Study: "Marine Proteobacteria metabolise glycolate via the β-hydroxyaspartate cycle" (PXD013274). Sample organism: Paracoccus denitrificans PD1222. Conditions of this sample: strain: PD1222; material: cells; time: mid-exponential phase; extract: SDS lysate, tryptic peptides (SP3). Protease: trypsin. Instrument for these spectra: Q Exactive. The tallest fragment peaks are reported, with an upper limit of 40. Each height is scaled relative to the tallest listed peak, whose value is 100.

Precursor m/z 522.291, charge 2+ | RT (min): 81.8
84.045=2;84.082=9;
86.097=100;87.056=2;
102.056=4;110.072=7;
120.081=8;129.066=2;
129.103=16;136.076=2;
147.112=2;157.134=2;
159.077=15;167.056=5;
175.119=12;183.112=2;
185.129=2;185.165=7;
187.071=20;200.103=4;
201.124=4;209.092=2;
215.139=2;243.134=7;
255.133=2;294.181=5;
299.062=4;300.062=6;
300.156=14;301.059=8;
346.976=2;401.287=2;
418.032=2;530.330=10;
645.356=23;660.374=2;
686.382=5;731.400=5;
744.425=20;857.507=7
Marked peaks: 84.045: immonium E-18 | 86.097: immonium L/I | 102.056: immonium E | 157.134: int. AL-28 | 159.077: a2 | 175.119: y1 | 185.129: int. AL | 187.071: b2 | 215.139: int. EL-28 | 243.134: int. EL | 300.156: b3 | 401.287: y3 | 530.330: y4 | 645.356: y5 | 744.425: y6 | 857.507: y7
Hits:
1. DALVDELIR - 99%
Calculated mass: 1042.5659 Da; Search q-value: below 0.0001; From protein: Endonuclease (Pden_2088, A1B3T6); Observed mass: 1042.567 Da; Order taken from the database: D1-A2